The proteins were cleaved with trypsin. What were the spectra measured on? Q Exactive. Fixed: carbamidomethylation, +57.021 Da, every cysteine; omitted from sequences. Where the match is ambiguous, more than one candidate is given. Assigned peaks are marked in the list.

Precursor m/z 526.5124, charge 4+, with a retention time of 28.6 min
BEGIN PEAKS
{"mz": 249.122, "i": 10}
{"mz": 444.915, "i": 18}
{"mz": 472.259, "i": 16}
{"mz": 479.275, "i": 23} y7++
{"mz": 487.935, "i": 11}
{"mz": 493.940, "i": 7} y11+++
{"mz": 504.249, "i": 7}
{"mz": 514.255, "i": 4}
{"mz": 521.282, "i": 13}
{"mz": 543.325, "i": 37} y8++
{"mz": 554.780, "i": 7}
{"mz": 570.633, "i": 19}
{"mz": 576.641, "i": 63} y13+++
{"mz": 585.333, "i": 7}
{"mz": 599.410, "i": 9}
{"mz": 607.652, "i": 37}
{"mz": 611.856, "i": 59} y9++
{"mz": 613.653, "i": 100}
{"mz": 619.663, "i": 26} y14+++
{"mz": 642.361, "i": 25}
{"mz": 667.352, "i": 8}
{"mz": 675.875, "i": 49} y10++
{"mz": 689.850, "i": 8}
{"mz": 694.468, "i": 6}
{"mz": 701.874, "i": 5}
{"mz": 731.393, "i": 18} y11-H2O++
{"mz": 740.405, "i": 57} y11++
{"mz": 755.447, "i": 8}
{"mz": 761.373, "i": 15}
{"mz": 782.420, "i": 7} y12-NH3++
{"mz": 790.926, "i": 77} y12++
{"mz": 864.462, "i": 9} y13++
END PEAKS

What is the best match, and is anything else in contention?
DMEFTEQHKAWQQLRR
Match confidence: very strong, 99%

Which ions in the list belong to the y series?
y7, y8, y9, y10, y11, y12, y13 and y14.

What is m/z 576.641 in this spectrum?
m/z 576.641 is y13+++: the last 13 residues (FTEQHKAWQQLRR), charge 3+.